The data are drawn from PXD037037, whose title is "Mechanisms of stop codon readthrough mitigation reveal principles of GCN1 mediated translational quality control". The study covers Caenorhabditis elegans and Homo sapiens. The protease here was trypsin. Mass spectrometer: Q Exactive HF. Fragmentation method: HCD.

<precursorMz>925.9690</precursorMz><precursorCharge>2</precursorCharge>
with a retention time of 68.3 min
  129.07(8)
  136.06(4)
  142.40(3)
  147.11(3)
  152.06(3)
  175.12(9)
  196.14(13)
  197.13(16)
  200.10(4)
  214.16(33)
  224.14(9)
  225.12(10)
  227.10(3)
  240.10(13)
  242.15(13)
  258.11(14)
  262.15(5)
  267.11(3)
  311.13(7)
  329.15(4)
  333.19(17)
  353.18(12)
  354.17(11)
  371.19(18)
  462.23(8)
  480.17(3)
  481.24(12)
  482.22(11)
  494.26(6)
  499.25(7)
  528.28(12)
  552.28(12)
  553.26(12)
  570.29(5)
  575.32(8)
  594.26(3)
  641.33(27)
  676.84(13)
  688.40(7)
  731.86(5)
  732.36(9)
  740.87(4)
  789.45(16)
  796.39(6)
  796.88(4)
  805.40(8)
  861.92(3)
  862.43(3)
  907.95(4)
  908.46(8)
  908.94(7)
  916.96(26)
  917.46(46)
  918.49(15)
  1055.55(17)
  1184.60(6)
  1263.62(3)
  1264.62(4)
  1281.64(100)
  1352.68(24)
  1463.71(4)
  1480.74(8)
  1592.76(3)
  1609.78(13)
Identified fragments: 175.12 -> y(1), 262.15 -> y(2), 333.19 -> y(3), 462.23 -> y(4), 575.32 -> y(5), 688.40 -> y(6), 789.45 -> y(7), 918.49 -> y(8), 1055.55 -> y(9), 528.28 -> y(9)++, 1184.60 -> y(10), 1281.64 -> y(11), 641.33 -> y(11)++, 1352.68 -> y(12), 676.84 -> y(12)++, 1480.74 -> y(13), 740.87 -> y(13)++, 1609.78 -> y(14), 805.40 -> y(14)++, 242.15 -> b(2), 371.19 -> b(3), 499.25 -> b(4), 570.29 -> b(5), 1263.62 -> y(11)-H2O, 1264.62 -> y(11)-NH3, 1463.71 -> y(13)-NH3, 731.86 -> y(13)-H2O++, 732.36 -> y(13)-NH3++, 1592.76 -> y(14)-NH3, 796.88 -> y(14)-NH3++, 224.14 -> b(2)-H2O, 225.12 -> b(2)-NH3, 353.18 -> b(3)-H2O, 354.17 -> b(3)-NH3, 481.24 -> b(4)-H2O, 482.22 -> b(4)-NH3, 552.28 -> b(5)-H2O, 553.26 -> b(5)-NH3, 214.16 -> a(2), 916.96 -> precursor-H2O++, 917.46 -> precursor-NH3++, 200.10 -> internal QA, 227.10 -> internal PE, 240.10 -> internal EQ-H2O, 258.11 -> internal EQ, 267.11 -> internal EH, 311.13 -> internal EQA-H2O, 329.15 -> internal EQA
Ranking: {"QIEQAPEHETLLEASR": "high"}
Formula: C78H127N23O29 | Monoisotopic mass: 1849.9170 Da | Error: +3.5 ppm | Share of listed intensity explained: 87% | Backbone bonds with an ion: 14 of 15 | Protein: Vitellogenin-6 (vit-6, P18948) | Measured neutral mass: 1849.923 Da | Order not shown by the fragments: Q1-I2